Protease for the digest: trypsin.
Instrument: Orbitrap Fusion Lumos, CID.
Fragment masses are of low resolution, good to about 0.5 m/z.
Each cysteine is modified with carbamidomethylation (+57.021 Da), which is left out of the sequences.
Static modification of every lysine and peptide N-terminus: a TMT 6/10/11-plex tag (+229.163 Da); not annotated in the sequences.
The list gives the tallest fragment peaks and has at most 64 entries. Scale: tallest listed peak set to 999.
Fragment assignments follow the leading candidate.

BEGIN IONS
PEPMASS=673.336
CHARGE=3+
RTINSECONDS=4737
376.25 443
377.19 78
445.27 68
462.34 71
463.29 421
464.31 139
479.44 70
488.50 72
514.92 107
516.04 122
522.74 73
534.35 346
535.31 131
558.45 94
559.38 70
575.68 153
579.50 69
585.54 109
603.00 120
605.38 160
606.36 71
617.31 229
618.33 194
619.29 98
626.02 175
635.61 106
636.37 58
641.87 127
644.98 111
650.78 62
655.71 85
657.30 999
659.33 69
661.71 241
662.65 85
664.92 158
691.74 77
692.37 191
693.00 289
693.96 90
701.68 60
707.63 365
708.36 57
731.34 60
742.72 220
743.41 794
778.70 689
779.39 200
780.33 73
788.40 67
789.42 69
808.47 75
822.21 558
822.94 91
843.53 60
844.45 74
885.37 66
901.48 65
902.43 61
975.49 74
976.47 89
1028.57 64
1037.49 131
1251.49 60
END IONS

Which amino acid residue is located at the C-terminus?
K, that is, lysine.

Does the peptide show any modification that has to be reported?
No, nothing to report.

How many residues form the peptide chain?
Peptide length = 13 residues.

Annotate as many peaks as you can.
y(1)+	376.25
y(1)+ isotope	377.19
y(2)-H2O+	445.27
y(2)+	463.29
y(2)+ isotope	464.31
y(7)++	522.74
y(3)+	534.35
y(3)+ isotope	535.31
y(4)+	605.38
y(4)+ isotope	606.36
b(8)++	626.02
b(9)++	707.63
b(10)++	742.72
b(11)++	778.70
b(4)+	779.39
b(4)+ isotope	780.33
b(12)++	822.21
b(6)+	975.49

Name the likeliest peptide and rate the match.
QFNCPVCDYAASK - very high, 99%

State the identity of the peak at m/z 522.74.
At m/z 522.74 the ion is y(7)++, which denotes the last 7 residues (CDYAASK), charge 2+.

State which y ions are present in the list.
y1, y2, y3, y4 and y7.

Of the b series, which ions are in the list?
b4, b6, b8, b9, b10, b11 and b12.

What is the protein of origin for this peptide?
RE1-silencing transcription factor (REST, Q13127), residues 388 to 400.